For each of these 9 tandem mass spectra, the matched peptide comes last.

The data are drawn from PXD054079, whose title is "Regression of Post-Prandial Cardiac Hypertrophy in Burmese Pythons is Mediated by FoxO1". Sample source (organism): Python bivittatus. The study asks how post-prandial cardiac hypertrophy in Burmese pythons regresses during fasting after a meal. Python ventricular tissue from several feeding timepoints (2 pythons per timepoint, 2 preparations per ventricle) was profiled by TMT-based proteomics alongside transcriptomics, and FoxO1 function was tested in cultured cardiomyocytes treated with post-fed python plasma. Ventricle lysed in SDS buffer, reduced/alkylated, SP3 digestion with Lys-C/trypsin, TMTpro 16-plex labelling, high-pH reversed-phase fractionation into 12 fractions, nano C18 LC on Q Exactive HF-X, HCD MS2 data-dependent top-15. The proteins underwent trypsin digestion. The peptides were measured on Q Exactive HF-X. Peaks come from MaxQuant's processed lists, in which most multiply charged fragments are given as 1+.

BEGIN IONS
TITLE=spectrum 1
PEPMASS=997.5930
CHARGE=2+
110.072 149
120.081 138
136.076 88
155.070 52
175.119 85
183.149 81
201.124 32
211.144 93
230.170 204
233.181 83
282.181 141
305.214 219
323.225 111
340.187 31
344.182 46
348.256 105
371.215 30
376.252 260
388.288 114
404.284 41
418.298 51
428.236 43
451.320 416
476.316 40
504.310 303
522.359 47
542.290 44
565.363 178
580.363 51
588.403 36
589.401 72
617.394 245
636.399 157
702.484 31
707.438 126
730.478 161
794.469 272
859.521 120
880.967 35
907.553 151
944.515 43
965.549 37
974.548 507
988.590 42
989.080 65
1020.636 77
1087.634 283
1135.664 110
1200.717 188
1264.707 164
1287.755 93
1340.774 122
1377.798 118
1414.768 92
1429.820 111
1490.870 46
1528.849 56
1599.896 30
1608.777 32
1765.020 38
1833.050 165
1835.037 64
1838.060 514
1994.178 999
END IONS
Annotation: [(451.320, "y1"), (565.363, "y2"), (636.399, "y3"), (707.438, "y4"), (794.469, "y5"), (907.553, "y6"), (1020.636, "y7"), (1135.664, "y8"), (1264.707, "y9"), (1377.798, "y10"), (1490.870, "y11"), (376.252, "b1"), (504.310, "b2"), (617.394, "b3"), (730.478, "b4"), (859.521, "b5"), (974.548, "b6"), (1087.634, "b7"), (1200.717, "b8"), (1287.755, "b9"), (1429.820, "b11"), (1340.774, "b10-H2O"), (348.256, "a1"), (476.316, "a2"), (589.401, "a3"), (702.484, "a4"), (988.590, "precursor-H2O++"), (989.080, "precursor-NH3++"), (1994.178, "precursor"), (201.124, "internal LS"), (305.214, "intact tag")]
Possible identities:
- [TMTpro]-AQIIEDILSAANK[TMTpro] (99%)
Chemical formula: C76[13C]14H154N18[15N]4O27 | Explained intensity: 67% | Bonds covered: 12 of 12 | Organism: Python bivittatus | Residues the ladder does not order: none

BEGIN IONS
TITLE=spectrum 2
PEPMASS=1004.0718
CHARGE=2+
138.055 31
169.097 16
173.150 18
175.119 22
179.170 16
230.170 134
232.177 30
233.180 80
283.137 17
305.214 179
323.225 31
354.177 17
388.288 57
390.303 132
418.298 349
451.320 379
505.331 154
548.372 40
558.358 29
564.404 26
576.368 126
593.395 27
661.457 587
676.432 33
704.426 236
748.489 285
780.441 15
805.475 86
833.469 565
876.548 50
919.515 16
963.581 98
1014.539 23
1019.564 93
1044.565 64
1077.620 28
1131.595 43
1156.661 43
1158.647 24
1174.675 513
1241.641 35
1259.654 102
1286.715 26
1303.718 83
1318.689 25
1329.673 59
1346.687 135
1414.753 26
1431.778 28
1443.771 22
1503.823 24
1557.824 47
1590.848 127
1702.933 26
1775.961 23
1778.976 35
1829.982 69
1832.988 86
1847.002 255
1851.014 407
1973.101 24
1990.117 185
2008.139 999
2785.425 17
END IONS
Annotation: [(451.320, "y1"), (564.404, "y2"), (661.457, "y3"), (748.489, "y4"), (876.548, "y5"), (963.581, "y6"), (1077.620, "y7"), (1174.675, "y8"), (1303.718, "y9"), (1431.778, "y10"), (418.298, "b1"), (505.331, "b2"), (576.368, "b3"), (704.426, "b4"), (833.469, "b5"), (1044.565, "b7"), (1131.595, "b8"), (1259.654, "b9"), (1346.687, "b10"), (1156.661, "y8-H2O"), (1414.753, "y10-NH3"), (558.358, "b3-H2O"), (1241.641, "b9-H2O"), (390.303, "a1"), (548.372, "a3"), (676.432, "a4"), (805.475, "a5"), (1318.689, "a10"), (305.214, "intact tag")]
Possible identities:
- [TMTpro]-ISAQEPNSQSPLK[TMTpro] (99%)
Chemical formula: C75[13C]14H149N19[15N]4O28 | Explained intensity: 59% | Bonds covered: 12 of 12 | Organism: Python bivittatus | Residues the ladder does not order: none

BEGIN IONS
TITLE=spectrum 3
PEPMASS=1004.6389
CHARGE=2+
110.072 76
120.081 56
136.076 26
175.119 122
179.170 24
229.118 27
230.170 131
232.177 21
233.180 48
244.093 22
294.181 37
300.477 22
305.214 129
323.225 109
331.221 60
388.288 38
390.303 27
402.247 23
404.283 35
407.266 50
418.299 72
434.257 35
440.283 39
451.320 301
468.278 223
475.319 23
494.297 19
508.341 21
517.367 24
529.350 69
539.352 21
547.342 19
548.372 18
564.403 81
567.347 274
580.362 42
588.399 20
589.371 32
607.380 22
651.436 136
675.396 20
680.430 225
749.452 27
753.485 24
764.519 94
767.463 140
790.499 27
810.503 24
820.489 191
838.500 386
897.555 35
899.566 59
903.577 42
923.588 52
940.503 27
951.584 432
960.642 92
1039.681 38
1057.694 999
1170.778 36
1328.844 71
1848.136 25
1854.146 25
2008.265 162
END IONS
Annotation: [(451.320, "y1"), (564.403, "y2"), (651.436, "y3"), (764.519, "y4"), (960.642, "y6"), (1057.694, "y7"), (529.350, "y7++"), (1170.778, "y8"), (1328.844, "y10"), (468.278, "b1"), (567.347, "b2"), (680.430, "b3"), (767.463, "b4"), (838.500, "b5"), (951.584, "b6"), (1039.681, "y7-H2O"), (749.452, "b4-H2O"), (820.489, "b5-H2O"), (440.283, "a1"), (539.352, "a2"), (810.503, "a5"), (923.588, "a6"), (2008.265, "precursor"), (294.181, "internal PPV"), (407.266, "internal IPPV"), (494.297, "internal PPVLS"), (607.380, "internal PPVLSL"), (136.076, "immonium Y"), (305.214, "intact tag")]
Possible identities:
- [TMTpro]-YVISAIPPVLSLK[TMTpro] (99%)
Chemical formula: C84[13C]14H164N16[15N]4O23 | Explained intensity: 75% | Bonds covered: 11 of 12 | Organism: Python bivittatus | Residues the ladder does not order: P8-V9

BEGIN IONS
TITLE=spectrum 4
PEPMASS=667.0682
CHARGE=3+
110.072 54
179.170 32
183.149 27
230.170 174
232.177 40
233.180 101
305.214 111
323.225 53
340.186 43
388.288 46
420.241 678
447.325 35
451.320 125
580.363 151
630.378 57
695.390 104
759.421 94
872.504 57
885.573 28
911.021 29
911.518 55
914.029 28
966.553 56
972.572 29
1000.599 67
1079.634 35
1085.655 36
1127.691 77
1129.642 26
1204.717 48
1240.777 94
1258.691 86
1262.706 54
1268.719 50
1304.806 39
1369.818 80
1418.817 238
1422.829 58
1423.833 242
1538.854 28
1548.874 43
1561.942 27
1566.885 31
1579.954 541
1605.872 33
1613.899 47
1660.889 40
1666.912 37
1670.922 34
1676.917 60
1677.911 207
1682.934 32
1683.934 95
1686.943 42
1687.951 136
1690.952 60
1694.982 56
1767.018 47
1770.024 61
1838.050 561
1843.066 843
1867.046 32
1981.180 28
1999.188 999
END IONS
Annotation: [(451.320, "y1"), (580.363, "y2"), (695.390, "y3"), (1127.691, "y4"), (1240.777, "y5"), (1369.818, "y6"), (1579.954, "y8"), (420.241, "b1"), (630.378, "b3"), (759.421, "b4"), (872.504, "b5"), (1304.806, "b6"), (1548.874, "b8"), (1561.942, "y8-H2O"), (1999.188, "precursor"), (340.186, "internal PIE"), (885.573, "internal PIEIK[TMTpro]"), (1000.599, "internal PIEIK[TMTpro]D"), (305.214, "intact tag")]
Possible identities:
- [TMTpro]-DPIEIK[TMTpro]DEK[TMTpro] (99%)
Chemical formula: C71[13C]21H154N14[15N]6O27 | Explained intensity: 45% | Bonds covered: 7 of 8 | Organism: Python bivittatus | Residues the ladder does not order: P2-I3

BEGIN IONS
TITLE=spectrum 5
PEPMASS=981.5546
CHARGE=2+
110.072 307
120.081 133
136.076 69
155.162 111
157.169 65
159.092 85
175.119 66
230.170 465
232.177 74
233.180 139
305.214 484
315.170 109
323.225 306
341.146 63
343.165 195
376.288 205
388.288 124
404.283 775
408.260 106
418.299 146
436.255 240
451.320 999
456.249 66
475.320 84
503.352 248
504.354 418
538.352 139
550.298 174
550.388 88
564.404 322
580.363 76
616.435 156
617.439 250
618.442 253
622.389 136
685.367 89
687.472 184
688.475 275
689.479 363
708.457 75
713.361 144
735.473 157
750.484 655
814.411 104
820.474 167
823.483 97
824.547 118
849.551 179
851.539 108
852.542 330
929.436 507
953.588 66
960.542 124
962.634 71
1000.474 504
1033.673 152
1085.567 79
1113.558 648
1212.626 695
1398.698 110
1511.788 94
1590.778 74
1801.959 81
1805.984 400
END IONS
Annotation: [(451.320, "y1"), (564.404, "y2"), (750.484, "y3"), (849.551, "y4"), (962.634, "y5"), (1033.673, "y6"), (436.255, "b1"), (550.298, "b2"), (713.361, "b3"), (814.411, "b4"), (929.436, "b5"), (1000.474, "b6"), (1113.558, "b7"), (1212.626, "b8"), (1398.698, "b9"), (1511.788, "b10"), (408.260, "a1"), (685.367, "a3"), (1085.567, "a7"), (136.076, "immonium Y"), (159.092, "immonium W"), (305.214, "intact tag")]
Possible identities:
- [TMTpro]-MNYTDALVWLK[TMTpro] (99%)
Chemical formula: C79[13C]14H146N16[15N]4O23S | Explained intensity: 45% | Bonds covered: 10 of 10 | Organism: Python bivittatus | Residues the ladder does not order: none

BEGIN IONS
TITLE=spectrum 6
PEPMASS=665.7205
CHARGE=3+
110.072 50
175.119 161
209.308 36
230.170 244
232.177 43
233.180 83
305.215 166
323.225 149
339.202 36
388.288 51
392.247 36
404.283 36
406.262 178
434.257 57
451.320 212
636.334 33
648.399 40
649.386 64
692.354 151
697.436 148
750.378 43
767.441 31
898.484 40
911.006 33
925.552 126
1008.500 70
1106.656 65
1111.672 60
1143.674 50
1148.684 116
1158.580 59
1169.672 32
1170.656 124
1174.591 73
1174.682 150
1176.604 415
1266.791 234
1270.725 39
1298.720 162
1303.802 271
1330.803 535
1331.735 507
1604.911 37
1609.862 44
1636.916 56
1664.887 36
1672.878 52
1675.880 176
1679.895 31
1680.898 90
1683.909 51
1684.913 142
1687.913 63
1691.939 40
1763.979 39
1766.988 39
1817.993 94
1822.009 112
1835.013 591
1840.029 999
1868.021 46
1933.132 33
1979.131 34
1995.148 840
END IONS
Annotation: [(175.119, "y1"), (697.436, "y6"), (1303.802, "y9"), (392.247, "b1"), (692.354, "b4"), (1298.720, "b7"), (1636.916, "b10"), (1270.725, "a7"), (1995.148, "precursor"), (305.215, "intact tag")]
Possible identities:
- [TMTpro]-SNADSSK[TMTpro]PLQIAR (90%)
Chemical formula: C73[13C]14H149N21[15N]4O27 | Explained intensity: 23% | Bonds covered: 5 of 12 | Organism: Python bivittatus | Residues the ladder does not order: N2-D4, S5-K7, P8-Q10, I11-A12

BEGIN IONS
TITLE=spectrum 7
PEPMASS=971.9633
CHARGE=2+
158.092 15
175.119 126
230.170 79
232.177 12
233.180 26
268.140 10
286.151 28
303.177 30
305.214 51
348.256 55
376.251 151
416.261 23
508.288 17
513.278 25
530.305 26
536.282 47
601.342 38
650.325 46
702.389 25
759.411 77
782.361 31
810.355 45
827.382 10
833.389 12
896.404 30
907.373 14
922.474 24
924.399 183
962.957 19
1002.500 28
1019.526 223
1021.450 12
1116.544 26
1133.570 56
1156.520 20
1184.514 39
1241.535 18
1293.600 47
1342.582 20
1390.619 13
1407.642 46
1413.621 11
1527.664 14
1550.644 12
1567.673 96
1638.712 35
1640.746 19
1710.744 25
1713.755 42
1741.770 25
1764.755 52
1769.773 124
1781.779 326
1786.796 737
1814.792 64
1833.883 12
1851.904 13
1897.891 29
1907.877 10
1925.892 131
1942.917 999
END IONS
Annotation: [(175.119, "y1"), (303.177, "y2"), (416.261, "y3"), (530.305, "y4"), (601.342, "y5"), (702.389, "y6"), (759.411, "y7"), (922.474, "y8"), (1019.526, "y9"), (1133.570, "y10"), (1293.600, "y11"), (1407.642, "y12"), (1567.673, "y13"), (376.251, "b1"), (536.282, "b2"), (650.325, "b3"), (810.355, "b4"), (924.399, "b5"), (1021.450, "b6"), (1184.514, "b7"), (1241.535, "b8"), (1342.582, "b9"), (1413.621, "b10"), (1527.664, "b11"), (1640.746, "b12"), (158.092, "y1-NH3"), (286.151, "y2-NH3"), (513.278, "y4-NH3"), (1002.500, "y9-NH3"), (1116.544, "y10-NH3"), (1390.619, "y12-NH3"), (1550.644, "y13-NH3"), (907.373, "b5-NH3"), (348.256, "a1"), (508.288, "a2"), (782.361, "a4"), (896.404, "a5"), (1156.520, "a7"), (962.957, "precursor-H2O++"), (1942.917, "precursor"), (305.214, "intact tag")]
Possible identities:
- [TMTpro]-AC[Carbamidomethyl]NC[Carbamidomethyl]NPYGTANLQR (99%)
Chemical formula: C73[13C]7H128N24[15N]2O26S2 | Explained intensity: 61% | Bonds covered: 13 of 13 | Organism: Python bivittatus | Residues the ladder does not order: none

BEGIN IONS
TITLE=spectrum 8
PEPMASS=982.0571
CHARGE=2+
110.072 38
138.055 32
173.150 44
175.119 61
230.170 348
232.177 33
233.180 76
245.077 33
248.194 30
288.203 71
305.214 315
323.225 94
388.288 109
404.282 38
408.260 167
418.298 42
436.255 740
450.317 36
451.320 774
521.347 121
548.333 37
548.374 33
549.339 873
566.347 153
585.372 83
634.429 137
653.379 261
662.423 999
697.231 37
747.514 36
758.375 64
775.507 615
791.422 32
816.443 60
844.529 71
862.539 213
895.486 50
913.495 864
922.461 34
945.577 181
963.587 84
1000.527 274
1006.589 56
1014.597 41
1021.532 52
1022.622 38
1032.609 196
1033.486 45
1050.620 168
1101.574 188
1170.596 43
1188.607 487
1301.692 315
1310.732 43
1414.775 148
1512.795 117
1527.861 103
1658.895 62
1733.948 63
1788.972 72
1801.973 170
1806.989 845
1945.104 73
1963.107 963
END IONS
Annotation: [(451.320, "y1"), (566.347, "y2"), (653.379, "y3"), (816.443, "y4"), (913.495, "y5"), (1000.527, "y6"), (1101.574, "y7"), (1188.607, "y8"), (1301.692, "y9"), (1414.775, "y10"), (1527.861, "y11"), (436.255, "b1"), (549.339, "b2"), (662.423, "b3"), (775.507, "b4"), (862.539, "b5"), (963.587, "b6"), (1050.620, "b7"), (1310.732, "b9"), (1512.795, "b11"), (548.333, "y2-H2O"), (895.486, "y5-H2O"), (1170.596, "y8-H2O"), (844.529, "b5-H2O"), (945.577, "b6-H2O"), (1032.609, "b7-H2O"), (408.260, "a1"), (521.347, "a2"), (634.429, "a3"), (747.514, "a4"), (1022.622, "a7"), (1963.107, "precursor"), (305.214, "intact tag")]
Possible identities:
- [TMTpro]-MLIISTSPYSDK[TMTpro] (99%)
Chemical formula: C76[13C]14H149N15[15N]4O26S | Explained intensity: 78% | Bonds covered: 11 of 11 | Organism: Python bivittatus | Residues the ladder does not order: none

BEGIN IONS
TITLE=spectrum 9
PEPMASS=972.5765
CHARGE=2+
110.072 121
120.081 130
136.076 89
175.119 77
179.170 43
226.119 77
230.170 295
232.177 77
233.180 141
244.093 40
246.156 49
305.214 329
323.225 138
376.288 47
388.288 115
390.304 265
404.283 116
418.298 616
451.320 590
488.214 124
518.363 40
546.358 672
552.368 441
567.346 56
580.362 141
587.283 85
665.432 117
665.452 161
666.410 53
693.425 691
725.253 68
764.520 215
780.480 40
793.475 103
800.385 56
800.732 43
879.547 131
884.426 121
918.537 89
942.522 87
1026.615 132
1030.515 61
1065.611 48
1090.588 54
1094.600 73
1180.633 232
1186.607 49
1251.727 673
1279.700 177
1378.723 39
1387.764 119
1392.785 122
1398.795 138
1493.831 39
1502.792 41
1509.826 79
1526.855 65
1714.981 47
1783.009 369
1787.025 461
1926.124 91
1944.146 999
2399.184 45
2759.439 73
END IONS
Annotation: [(451.320, "y1"), (552.368, "y2"), (665.452, "y3"), (764.520, "y4"), (879.547, "y5"), (1026.615, "y6"), (1251.727, "y8"), (1398.795, "y9"), (1526.855, "y10"), (418.298, "b1"), (546.358, "b2"), (693.425, "b3"), (918.537, "b5"), (1065.611, "b6"), (1180.633, "b7"), (1279.700, "b8"), (1392.785, "b9"), (1493.831, "b10"), (1509.826, "y10-NH3"), (390.304, "a1"), (518.363, "a2"), (665.432, "a3"), (1944.146, "precursor"), (226.119, "internal PQ"), (488.214, "internal PQFD"), (587.283, "internal PQFDV"), (120.081, "immonium F"), (305.214, "intact tag")]
Possible identities:
- [TMTpro]-IQFPQFDVITK[TMTpro] (99%)
Chemical formula: C80[13C]14H148N16[15N]4O23 | Explained intensity: 67% | Bonds covered: 9 of 10 | Organism: Python bivittatus | Residues the ladder does not order: P4-Q5